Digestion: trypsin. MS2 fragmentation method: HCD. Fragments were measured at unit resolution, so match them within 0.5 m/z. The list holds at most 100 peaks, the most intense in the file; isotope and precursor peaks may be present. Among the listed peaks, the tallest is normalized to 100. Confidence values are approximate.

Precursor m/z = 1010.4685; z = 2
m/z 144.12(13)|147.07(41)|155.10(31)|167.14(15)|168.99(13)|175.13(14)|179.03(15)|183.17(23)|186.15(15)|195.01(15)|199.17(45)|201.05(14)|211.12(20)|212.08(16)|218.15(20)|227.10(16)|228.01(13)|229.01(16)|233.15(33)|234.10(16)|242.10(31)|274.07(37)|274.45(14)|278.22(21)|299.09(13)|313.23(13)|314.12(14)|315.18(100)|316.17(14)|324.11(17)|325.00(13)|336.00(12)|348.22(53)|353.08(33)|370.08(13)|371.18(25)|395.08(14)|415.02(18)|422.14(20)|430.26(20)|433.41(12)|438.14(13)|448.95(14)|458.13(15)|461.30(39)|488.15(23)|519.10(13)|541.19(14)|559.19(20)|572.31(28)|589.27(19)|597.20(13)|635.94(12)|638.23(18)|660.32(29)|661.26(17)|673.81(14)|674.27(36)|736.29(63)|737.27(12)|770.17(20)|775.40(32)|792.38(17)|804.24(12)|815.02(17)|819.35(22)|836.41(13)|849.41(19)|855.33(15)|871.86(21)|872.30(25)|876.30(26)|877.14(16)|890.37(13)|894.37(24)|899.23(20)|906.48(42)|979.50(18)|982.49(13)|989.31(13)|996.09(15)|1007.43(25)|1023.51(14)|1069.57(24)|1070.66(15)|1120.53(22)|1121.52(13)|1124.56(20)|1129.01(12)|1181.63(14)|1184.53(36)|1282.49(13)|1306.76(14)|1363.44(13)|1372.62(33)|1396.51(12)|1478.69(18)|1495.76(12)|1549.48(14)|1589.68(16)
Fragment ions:
* 147.07 = y1
* 234.10 = y2
* 348.22 = y3
* 461.30 = y4
* 589.27 = y5
* 736.29 = y6
* 849.41 = y7
* 906.48 = y8
* 1069.57 = y9
* 1184.53 = y10
* 1372.62 = y12
* 871.86 = y16^2+
* 278.22 = b2
* 519.10 = b5
* 836.41 = b8
* 572.31 = y5-NH3
* 819.35 = b8-NH3
* 737.27 = y6 isotope
* 1070.66 = y9 isotope
Call: YNPGSESTDYGIFQINSK (confidence 0.99)
Modified residues: none | Chemical formula: C89H130N22O32 | Matched intensity: 26% | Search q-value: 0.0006 | Measured neutral mass: 2018.922 Da | Cleavage: one end was not made by the enzyme | Residues whose order the peaks leave open: Y1-N2, P3-S5, S7-T8